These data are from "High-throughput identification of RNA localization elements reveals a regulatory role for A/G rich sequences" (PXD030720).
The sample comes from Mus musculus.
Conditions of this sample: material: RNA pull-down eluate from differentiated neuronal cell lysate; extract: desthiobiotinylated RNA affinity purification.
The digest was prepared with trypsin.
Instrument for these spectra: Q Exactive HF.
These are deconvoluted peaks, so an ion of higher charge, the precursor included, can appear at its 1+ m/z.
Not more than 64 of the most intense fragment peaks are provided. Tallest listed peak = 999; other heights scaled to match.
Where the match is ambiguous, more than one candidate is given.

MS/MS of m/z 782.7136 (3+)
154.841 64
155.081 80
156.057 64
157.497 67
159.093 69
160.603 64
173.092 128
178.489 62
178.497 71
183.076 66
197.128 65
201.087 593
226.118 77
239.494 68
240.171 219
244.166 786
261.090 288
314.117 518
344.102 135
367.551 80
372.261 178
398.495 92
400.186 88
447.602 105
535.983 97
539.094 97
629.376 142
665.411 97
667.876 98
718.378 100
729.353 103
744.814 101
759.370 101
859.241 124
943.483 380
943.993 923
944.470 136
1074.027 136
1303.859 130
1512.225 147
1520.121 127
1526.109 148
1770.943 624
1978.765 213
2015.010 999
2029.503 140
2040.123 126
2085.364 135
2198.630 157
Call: EAMEDGEIDGNKVTLDWAKPK (prob. 90%)
Mods: none
Formula: C101H160N26O36S
Precursor error: -0.8 ppm
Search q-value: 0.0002
Source protein: Nucleolin (Ncl, P09405)
Protein's organism: Mus musculus
Measured neutral mass: 2345.119 Da
Residues whose order the peaks leave open: E1-A2, G6-D16, W17-A18, P20-K21
Assignments: 159.093: imm W, 173.092: a(2), 183.076: b(2)-18, 201.087: b(2), 244.166: y(2), 261.090: ME internal, 314.117: b(3)-18, 372.261: y(3), 400.186: IDGN internal, 629.376: y(5), 943.483: y(17)^2+, 1770.943: y(16), 2015.010: y(18)